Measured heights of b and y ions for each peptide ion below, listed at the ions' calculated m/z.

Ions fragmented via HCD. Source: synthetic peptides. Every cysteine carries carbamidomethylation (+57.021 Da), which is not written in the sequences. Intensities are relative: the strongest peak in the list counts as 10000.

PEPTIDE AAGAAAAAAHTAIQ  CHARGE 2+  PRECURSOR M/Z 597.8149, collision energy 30
[143.08,2500] <b2>
[147.08,10000] <y1>
[200.10,6602] <b3>
[260.16,2000] <y2>
[271.14,6201] <b4>
[342.18,4299] <b5>
[356.19,300] <y7++>
[413.21,3000] <b6>
[427.23,300] <y9++>
[432.25,400] <y4>
[432.72,500] <b11++>
[484.25,1500] <b7>
[524.78,800] <b13++>
[555.29,700] <b8>
[569.30,1300] <y5>
[626.33,400] <b9>
[640.34,1300] <y6>
[711.38,2400] <y7>
[763.38,600] <b10>
[782.42,6499] <y8>
[853.45,4500] <y9>
[864.43,700] <b11>
[924.49,4299] <y10>
[935.47,2600] <b12>
[995.53,500] <y11>
[1048.55,3000] <b13>
[1052.55,1100] <y12>

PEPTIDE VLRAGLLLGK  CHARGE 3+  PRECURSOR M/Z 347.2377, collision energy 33
[147.11,3201] <y1>
[159.11,100] <y3++>
[204.13,10000] <y2>
[213.16,200] <b2>
[249.16,100] <b5++>
[317.22,4099] <y3>
[369.26,800] <b3>
[414.28,500] <y8++>
[430.30,1000] <y4>
[440.30,300] <b4>
[470.82,1899] <y9++>
[497.32,3899] <b5>
[610.40,3601] <b6>
[671.45,100] <y7>
[723.49,500] <b7>

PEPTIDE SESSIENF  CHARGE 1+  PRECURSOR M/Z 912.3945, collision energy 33
[166.09,3181] <y1>
[217.08,10000] <b2>
[280.13,2159] <y2>
[304.11,3750] <b3>
[391.15,2727] <b4>
[409.17,1477] <y3>
[504.23,1250] <b5>
[633.27,1023] <b6>
[747.32,795] <b7>

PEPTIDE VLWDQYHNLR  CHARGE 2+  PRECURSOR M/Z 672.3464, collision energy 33
[175.12,2400] <y1>
[213.16,3701] <b2>
[288.20,1200] <y2>
[351.69,100] <y5++>
[399.24,300] <b3>
[402.25,3401] <y3>
[415.72,1000] <y6++>
[473.23,2400] <y7++>
[514.27,500] <b4>
[539.30,6001] <y4>
[566.27,9600] <y8++>
[622.81,3799] <y9++>
[642.32,200] <b5>
[702.37,5000] <y5>
[805.39,300] <b6>
[830.43,5498] <y6>
[942.45,200] <b7>
[945.45,10000] <y7>
[1056.49,200] <b8>
[1131.53,9199] <y8>
[1169.57,200] <b9>
[1244.62,500] <y9>

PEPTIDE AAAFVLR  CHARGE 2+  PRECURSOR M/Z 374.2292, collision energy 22
[143.08,6499] <b2>
[175.12,600] <y1>
[214.12,1899] <b3>
[267.67,700] <y4++>
[288.20,1100] <y2>
[303.19,1000] <y5++>
[338.71,300] <y6++>
[361.19,200] <b4>
[387.27,4399] <y3>
[534.34,5498] <y4>
[605.38,10000] <y5>
[676.41,1000] <y6>

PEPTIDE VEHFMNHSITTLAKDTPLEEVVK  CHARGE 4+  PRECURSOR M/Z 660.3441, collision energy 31
[147.11,5093] <y1>
[173.13,2181] <y3++>
[229.12,3091] <b2>
[246.18,2363] <y2>
[345.25,1091] <y3>
[366.18,3274] <b3>
[407.24,4910] <y7++>
[448.20,2546] <b7++>
[457.76,1273] <y8++>
[474.29,909] <y4>
[491.71,3818] <b8++>
[513.25,1818] <b4>
[548.26,2000] <b9++>
[575.62,1637] <b15+++>
[579.32,1455] <y10++>
[598.78,1273] <b10++>
[609.30,1273] <b16+++>
[614.84,728] <y11++>
[627.68,728] <y17+++>
[649.30,2181] <b11++>
[705.85,1091] <b12++>
[716.42,1455] <y6>
[741.36,1637] <b13++>
[758.40,1637] <y20+++>
[765.38,1637] <b20+++>
[772.43,4727] <y14++>
[804.09,2181] <y21+++>
[813.47,10000] <y7>
[828.97,2910] <y15++>
[847.10,728] <y22+++>
[872.49,3091] <y16++>
[1029.55,5635] <y9>
[1157.64,1455] <y10>
[1228.68,2000] <y11>